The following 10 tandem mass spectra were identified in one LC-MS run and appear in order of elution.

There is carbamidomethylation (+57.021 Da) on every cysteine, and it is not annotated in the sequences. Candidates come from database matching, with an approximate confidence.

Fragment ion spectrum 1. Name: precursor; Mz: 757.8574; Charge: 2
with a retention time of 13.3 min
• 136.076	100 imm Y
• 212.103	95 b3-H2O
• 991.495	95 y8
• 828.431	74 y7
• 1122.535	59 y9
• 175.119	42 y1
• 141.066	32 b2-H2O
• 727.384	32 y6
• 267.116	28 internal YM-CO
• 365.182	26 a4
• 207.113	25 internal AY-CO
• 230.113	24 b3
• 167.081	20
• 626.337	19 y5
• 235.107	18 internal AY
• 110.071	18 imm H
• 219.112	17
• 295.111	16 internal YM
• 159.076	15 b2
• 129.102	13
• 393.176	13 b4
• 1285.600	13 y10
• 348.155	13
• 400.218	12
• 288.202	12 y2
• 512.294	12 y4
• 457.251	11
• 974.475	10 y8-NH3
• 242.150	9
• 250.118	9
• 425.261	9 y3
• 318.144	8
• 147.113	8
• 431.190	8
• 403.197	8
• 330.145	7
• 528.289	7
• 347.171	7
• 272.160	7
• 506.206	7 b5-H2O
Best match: GTAYMYTTNSHLR [confident]
Modifications: none
Molecular formula: C65H99N19O21S
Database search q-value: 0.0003
Precursor neutral mass: 1513.700 Da

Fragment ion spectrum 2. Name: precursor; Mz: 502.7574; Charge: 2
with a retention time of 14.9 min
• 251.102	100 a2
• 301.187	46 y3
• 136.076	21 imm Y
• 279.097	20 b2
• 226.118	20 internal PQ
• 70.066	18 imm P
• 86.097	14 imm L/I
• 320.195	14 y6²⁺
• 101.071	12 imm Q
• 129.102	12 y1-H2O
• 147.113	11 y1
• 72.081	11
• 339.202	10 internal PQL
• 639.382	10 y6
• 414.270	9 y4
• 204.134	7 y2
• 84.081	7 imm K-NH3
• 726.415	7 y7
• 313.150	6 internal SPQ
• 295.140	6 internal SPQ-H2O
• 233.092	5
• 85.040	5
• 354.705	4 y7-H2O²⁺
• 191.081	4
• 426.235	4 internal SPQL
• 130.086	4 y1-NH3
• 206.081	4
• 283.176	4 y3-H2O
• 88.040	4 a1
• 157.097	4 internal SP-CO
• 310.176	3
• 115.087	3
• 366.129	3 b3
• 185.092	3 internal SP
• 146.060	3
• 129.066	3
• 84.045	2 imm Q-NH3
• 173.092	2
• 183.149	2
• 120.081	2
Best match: DYSPQLPGK [confident]
Modifications: none
Molecular formula: C45H69N11O15
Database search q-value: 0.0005
Precursor neutral mass: 1003.500 Da

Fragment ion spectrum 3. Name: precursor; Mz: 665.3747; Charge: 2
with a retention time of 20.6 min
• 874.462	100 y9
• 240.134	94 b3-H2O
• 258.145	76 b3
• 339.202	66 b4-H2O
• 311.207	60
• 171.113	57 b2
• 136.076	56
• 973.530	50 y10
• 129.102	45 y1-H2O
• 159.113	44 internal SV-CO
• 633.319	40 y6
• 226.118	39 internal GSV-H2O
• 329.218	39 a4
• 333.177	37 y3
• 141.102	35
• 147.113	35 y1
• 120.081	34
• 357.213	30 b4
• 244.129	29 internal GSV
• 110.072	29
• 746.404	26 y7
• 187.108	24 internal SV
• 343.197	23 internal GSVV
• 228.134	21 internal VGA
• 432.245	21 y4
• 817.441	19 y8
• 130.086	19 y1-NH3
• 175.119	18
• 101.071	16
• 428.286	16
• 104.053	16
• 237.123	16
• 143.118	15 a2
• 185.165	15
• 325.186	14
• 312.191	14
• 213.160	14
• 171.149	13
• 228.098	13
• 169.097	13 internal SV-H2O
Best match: LGSVVGAISNVGEK [confident]
Modifications: none
Molecular formula: C57H100N16O20
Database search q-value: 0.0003
Precursor neutral mass: 1328.735 Da

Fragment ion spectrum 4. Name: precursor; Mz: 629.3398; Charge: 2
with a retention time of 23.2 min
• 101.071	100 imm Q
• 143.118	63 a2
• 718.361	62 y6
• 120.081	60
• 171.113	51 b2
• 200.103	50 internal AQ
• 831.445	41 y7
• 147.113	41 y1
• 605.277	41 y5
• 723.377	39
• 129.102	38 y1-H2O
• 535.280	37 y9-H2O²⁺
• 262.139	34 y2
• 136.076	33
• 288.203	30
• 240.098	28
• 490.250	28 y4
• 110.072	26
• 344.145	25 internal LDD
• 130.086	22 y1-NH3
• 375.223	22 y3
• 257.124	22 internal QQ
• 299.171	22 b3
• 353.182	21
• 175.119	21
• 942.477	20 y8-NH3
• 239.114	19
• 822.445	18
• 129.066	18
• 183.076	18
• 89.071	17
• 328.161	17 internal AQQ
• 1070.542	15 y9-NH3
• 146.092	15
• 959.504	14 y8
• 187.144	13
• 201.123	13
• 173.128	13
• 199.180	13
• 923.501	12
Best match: VAQQILDDLDK [confident]
Modifications: none
Molecular formula: C54H92N14O20
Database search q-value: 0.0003
Precursor neutral mass: 1256.665 Da

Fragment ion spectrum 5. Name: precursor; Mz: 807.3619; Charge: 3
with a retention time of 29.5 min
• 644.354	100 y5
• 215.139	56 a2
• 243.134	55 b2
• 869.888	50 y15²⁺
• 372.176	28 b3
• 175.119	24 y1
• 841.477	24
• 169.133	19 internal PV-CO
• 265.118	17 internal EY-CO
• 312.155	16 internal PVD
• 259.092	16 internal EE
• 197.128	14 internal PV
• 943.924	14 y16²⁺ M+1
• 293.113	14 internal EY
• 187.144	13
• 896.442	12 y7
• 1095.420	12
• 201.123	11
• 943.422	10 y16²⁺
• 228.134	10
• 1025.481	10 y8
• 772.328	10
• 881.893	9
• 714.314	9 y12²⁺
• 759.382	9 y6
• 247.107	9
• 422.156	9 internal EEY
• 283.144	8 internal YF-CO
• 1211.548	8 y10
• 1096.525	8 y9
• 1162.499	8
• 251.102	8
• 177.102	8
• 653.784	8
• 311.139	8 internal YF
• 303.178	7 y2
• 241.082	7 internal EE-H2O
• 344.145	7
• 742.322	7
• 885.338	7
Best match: IEEYFPVDSEDAEHDPMLQR [confident]
Modifications: none
Molecular formula: C105H154N26O38S
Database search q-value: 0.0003
Precursor neutral mass: 2419.064 Da

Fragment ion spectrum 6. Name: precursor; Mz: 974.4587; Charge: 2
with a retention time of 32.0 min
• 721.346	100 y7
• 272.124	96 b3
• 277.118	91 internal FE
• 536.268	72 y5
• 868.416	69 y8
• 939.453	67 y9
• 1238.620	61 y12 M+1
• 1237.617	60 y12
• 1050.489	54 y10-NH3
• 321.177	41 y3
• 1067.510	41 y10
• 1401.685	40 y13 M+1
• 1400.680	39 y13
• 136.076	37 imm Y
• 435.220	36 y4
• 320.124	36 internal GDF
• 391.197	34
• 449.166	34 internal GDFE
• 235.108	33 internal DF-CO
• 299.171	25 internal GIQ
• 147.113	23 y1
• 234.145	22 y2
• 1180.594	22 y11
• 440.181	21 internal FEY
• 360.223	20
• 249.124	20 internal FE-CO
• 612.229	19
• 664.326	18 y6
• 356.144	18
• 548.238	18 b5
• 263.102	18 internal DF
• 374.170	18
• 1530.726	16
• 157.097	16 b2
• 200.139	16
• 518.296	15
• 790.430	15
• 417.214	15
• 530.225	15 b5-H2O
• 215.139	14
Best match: VGDFEYGIQAFGQTNSSK [confident]
Modifications: none
Molecular formula: C86H126N22O30
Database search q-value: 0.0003
Precursor neutral mass: 1946.903 Da

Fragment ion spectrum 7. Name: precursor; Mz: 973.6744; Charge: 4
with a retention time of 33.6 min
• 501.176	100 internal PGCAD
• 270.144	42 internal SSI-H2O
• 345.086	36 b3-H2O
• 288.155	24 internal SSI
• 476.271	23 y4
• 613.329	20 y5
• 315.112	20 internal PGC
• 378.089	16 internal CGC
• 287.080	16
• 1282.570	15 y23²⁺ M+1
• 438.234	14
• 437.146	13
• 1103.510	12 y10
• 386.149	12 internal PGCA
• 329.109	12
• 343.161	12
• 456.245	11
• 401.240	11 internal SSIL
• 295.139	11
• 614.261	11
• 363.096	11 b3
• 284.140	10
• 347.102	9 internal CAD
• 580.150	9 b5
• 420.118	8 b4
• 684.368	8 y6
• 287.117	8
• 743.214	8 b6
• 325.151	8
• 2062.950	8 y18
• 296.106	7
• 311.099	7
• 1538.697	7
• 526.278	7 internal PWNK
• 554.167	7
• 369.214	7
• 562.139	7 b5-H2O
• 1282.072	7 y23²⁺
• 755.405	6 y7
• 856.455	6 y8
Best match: DSCGCYSVSSILPGCADPWNKGETFSCTAAHSELK [fairly confident]
Modifications: only the fixed ones
Molecular formula: C163H247N45O58S4
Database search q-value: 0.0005
Precursor neutral mass: 3890.668 Da

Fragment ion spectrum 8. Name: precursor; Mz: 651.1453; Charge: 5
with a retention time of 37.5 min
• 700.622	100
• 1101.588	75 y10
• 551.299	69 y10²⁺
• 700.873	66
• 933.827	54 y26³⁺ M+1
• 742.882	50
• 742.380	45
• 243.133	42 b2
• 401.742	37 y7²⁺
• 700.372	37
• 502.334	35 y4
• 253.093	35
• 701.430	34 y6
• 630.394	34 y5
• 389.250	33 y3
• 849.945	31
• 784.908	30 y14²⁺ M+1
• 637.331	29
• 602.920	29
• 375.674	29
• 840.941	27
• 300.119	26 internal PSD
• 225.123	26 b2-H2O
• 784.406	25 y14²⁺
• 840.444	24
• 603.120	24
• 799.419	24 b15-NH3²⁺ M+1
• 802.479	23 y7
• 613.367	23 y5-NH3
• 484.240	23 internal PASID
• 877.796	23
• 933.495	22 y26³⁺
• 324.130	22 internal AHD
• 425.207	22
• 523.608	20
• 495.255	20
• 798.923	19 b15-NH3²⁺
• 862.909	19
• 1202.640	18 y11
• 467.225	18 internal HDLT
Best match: ELPNPASIDHEVIVVAHDLTPSDTAQLNKK [fairly confident]
Modifications: none
Molecular formula: C142H231N39O48
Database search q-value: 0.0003
Precursor neutral mass: 3250.690 Da

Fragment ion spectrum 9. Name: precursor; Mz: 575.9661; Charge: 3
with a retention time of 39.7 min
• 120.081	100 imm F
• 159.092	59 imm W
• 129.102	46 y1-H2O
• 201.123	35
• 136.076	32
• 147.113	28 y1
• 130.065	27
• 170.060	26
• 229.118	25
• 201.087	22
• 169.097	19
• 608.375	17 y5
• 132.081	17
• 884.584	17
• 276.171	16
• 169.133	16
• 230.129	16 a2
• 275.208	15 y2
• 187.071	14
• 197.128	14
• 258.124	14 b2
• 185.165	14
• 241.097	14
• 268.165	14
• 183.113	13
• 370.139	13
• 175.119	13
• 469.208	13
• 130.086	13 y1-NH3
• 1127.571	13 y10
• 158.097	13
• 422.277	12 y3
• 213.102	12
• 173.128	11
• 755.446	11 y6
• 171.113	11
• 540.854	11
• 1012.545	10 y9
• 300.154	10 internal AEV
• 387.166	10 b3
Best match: WAEVLDADAFSVFKK [confident]
Modifications: none
Molecular formula: C82H120N18O23
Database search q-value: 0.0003
Precursor neutral mass: 1724.876 Da

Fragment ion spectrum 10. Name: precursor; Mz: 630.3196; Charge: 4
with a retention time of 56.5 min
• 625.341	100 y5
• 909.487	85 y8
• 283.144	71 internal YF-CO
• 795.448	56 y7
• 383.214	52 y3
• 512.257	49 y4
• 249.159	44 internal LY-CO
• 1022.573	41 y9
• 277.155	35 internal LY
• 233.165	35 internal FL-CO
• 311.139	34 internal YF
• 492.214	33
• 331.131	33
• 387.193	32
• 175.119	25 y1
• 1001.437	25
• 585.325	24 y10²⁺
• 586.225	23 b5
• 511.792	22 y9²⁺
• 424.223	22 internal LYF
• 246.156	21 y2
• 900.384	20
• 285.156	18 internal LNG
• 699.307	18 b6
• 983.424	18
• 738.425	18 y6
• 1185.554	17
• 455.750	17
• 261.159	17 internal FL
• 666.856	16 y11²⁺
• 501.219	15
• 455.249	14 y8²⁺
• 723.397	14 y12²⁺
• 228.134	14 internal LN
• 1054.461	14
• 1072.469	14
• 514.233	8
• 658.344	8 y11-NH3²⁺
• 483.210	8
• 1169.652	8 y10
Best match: DGEFHLSDTALYFLNGILEHAR [fairly confident]
Modifications: none
Molecular formula: C114H168N30O35
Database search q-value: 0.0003
Precursor neutral mass: 2517.249 Da

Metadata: The proteins had been digested by trypsin. Instrument: Q Exactive, HCD.